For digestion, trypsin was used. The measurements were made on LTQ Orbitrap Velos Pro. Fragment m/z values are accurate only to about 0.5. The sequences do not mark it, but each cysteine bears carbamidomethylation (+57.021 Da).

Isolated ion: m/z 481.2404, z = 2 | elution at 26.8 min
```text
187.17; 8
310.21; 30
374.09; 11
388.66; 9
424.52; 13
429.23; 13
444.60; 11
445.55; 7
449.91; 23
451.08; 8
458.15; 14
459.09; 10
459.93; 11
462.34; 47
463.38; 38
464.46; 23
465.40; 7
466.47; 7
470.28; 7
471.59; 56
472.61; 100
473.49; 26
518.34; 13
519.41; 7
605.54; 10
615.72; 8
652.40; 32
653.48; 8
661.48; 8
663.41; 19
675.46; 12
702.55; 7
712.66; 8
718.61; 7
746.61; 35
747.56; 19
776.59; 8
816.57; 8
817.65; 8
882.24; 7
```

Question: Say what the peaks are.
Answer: 310.21 y(2)+ +YK; 675.46 y(5)+ +HVE; 746.61 y(6)+ +A; 374.09 y(6)++; 652.40 b(6)+; 424.52 y(7)++ or b(4)+; 472.61 prec-H2O++; 653.48 b(6)+ isotope; 747.56 y(6)+ isotope

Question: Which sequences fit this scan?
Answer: NTAHVEYK
Probability: 90%

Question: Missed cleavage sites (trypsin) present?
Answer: Zero missed sites.

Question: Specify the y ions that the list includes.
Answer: y2, y5 and y6.

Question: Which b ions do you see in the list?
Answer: b6.